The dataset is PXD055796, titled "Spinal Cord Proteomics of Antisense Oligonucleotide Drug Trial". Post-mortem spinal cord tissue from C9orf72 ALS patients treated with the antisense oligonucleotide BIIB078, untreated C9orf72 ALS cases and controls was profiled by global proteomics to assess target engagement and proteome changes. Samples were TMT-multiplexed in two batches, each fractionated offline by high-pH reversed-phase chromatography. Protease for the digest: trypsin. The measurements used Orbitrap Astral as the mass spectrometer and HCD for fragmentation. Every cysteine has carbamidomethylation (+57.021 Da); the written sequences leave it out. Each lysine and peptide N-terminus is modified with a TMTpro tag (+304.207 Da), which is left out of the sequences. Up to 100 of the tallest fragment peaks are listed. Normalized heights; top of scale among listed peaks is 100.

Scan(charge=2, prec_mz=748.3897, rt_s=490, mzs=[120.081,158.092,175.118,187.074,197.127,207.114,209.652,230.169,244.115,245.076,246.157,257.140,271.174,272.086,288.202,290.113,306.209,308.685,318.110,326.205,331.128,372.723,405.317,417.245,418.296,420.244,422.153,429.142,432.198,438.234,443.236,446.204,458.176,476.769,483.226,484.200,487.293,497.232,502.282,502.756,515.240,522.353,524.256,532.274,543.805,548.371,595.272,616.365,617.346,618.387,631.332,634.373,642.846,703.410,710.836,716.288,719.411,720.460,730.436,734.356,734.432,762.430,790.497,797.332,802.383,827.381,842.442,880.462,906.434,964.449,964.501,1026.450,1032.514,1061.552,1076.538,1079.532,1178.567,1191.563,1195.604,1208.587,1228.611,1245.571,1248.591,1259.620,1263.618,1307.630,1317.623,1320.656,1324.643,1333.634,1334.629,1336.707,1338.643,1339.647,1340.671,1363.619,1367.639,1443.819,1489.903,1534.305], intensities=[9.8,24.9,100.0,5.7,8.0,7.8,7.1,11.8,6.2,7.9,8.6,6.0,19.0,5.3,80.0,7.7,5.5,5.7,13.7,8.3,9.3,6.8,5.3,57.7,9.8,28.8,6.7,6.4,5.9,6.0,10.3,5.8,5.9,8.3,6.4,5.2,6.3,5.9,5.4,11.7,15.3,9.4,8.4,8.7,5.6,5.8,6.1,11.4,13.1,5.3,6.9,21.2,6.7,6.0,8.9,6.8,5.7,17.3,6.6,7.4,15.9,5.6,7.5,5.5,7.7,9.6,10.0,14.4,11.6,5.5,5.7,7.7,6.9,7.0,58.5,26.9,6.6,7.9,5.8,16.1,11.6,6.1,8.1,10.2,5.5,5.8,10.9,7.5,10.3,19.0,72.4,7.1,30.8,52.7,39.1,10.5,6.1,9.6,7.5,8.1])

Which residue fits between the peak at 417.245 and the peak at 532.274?
The gap comes to 115.029. The residue that fits is aspartate (D), residue mass 115.027.

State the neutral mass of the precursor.
Multiplying (m/z − 1.00728) by 2 gives a neutral mass of 1494.765 Da.

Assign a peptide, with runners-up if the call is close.
DLTQMADELR, confident, 99%

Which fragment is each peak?
175.118 [y(1)]; 288.202 [y(2)]; 417.245 [y(3)]; 532.274 [y(4)]; 734.356 [y(6)]; 1076.538 [y(9)]; 420.244 [b(1)]; 634.373 [b(3)]; 762.430 [b(4)]; 964.501 [b(6)]; 1079.532 [b(7)]; 1208.587 [b(8)]; 158.092 [y(1)-17]; 271.174 [y(2)-17]; 515.240 [y(4)-17]; 616.365 [b(3)-18]; 1191.563 [b(8)-17]; 734.432 [a(4)]; 318.110 [int MAD]

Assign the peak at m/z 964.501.
m/z 964.501 represents b(6), namely the first 6 residues (DLTQMA), charge 1+.

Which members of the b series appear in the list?
b1, b3, b4, b6, b7 and b8.